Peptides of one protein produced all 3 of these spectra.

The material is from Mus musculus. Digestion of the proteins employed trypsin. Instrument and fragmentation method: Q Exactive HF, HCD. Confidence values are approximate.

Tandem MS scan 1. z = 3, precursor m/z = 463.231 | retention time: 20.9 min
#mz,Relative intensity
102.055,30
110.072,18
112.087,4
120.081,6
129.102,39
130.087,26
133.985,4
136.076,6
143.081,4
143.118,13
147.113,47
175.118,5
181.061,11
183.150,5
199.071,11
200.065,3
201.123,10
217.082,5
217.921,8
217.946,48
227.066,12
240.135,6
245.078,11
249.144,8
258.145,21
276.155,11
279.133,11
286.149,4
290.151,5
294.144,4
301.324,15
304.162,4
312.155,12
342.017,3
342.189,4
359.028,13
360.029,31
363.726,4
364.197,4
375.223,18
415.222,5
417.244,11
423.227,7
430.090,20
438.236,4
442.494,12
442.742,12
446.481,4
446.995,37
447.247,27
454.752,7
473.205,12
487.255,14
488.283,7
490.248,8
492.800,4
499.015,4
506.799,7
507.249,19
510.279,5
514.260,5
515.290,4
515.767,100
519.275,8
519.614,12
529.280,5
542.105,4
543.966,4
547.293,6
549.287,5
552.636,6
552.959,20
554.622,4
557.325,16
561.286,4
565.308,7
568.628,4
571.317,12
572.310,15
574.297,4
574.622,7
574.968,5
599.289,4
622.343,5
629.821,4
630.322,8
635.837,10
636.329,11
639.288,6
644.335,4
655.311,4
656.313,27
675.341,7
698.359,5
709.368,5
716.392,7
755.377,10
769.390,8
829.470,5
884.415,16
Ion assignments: 147.113 y1 +K | 276.155 y2 +E | 375.223 y3 +V | 490.248 y4 +D | 561.286 y5 +A | 423.227 y7^2+ +RQ | 487.255 y8^2+ +Q | 515.767 y9^2+ +G | 572.310 y10^2+ +I | 629.821 y11^2+ +D | 245.078 b2 +ED | 129.102 y1-18 | 130.087 y1-17 | 258.145 y2-18 | 507.249 y9-17^2+ | 227.066 b2-18 | 102.055 a1 | 217.082 a2 | 342.189 internal-GQR | 112.087 R-17 immonium
Interpretation: EDIGQRQADVEK
Chance of being right: 99%

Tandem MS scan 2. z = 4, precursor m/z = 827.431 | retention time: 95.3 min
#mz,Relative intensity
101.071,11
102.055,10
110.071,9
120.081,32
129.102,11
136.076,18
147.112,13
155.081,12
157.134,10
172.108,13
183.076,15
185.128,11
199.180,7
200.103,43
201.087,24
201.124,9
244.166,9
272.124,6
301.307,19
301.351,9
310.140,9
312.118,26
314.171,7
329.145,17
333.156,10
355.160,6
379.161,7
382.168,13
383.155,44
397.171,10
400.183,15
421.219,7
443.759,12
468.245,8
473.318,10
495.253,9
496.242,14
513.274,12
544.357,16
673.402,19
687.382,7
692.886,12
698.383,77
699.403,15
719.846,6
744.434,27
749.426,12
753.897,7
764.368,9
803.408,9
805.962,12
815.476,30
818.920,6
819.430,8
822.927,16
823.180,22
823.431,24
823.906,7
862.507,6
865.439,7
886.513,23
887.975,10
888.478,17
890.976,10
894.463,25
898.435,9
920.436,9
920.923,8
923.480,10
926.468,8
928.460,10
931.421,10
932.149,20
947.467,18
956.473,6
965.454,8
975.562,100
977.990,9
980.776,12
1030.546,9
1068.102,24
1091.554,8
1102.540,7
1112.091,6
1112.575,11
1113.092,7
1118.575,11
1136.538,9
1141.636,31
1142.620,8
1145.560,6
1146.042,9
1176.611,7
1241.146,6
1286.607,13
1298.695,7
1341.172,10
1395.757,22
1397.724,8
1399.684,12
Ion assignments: 147.112 y1 +K | 473.318 y4 +GIR | 544.357 y5 +A | 673.402 y6 +E | 744.434 y7 +A | 815.476 y8 +A | 886.513 y9 +A | 443.759 y9^2+ | 1298.695 y13 | 1395.757 y14 +P | 698.383 y14^2+ | 887.975 y17^2+ +HLE | 923.480 y18^2+ +A | 1030.546 y20^2+ +TL | 687.382 y20^3+ | 1112.091 y21^2+ +Y | 1176.611 y22^2+ +E | 865.439 y24^3+ +NQ | 1341.172 y25^2+ +S | 894.463 y25^3+ | 1397.724 y26^2+ +L | 932.149 y26^3+ | 200.103 b2 +QA | 329.145 b3 +E | 400.183 b4 +A | 513.274 b5 +I | 956.473 b17^2+ | 129.102 y1-18 | 753.897 y15-18^2+ | 183.076 b2-17 | 312.118 b3-17 | 382.168 b4-18 | 383.155 b4-17 | 495.253 b5-18 | 496.242 b5-17 | 947.467 b17-18^2+ | 1102.540 b20-17^2+ | 1145.560 b21-18^2+ | 1146.042 b21-17^2+ | 101.071 a1 | 172.108 a2 | 822.927 parent-18^4+ | 823.180 parent-17^4+ | 157.134 internal-AI-28 | 185.128 internal-AI | 201.087 internal-AE | 201.124 internal-LS | 272.124 internal-AEA | 310.140 internal-PPD | 314.171 internal-EAI | 397.171 internal-PPDS | 102.055 E immonium | 110.071 H immonium | 136.076 Y immonium | 823.431 parent-17^4+ isotope | 888.478 y17^2+ isotope
Interpretation: QAEAILSNQEYTLAHLEPPDSLAAAEAGIRK
Chance of being right: 99%

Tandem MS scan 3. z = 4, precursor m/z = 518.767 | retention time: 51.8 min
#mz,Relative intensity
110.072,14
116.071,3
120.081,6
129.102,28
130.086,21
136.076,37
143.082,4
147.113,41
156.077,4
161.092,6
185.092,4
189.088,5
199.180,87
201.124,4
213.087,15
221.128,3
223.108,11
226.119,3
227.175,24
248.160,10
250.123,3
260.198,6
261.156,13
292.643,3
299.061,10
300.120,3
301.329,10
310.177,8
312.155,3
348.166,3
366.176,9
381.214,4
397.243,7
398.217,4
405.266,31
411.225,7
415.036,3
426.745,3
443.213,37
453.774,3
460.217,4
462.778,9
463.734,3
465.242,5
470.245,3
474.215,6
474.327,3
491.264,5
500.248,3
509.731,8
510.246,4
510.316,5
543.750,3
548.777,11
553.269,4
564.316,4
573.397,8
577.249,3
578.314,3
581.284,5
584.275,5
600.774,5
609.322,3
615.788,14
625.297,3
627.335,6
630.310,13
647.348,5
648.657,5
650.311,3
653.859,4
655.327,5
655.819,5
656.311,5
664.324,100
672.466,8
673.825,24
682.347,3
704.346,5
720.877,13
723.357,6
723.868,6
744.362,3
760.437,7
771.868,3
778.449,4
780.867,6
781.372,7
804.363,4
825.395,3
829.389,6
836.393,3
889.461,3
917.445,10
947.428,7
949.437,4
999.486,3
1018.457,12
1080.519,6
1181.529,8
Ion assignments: 147.113 y1 +K | 261.156 y2 +N | 398.217 y3 +H | 426.745 y7^2+ | 491.264 y8^2+ +E | 548.777 y9^2+ +D | 630.310 y10^2+ +Y | 673.825 y11^2+ +S | 723.357 y12^2+ +V | 780.867 y13^2+ +D | 553.269 y14^3+ +P | 227.175 b2 +LL | 627.335 b6 | 781.372 b14^2+ | 129.102 y1-18 | 130.086 y1-17 | 771.868 y13-18^2+ | 397.243 b4-18 | 609.322 b6-18 | 199.180 a2 | 300.120 internal-SPD | 312.155 internal-PDV | 110.072 H immonium | 136.076 Y immonium
Interpretation: LLTSPDVSYDEARNLHNK
Chance of being right: 99%

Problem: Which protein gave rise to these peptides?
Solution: Spectrin beta chain, erythrocytic (Sptb, P15508).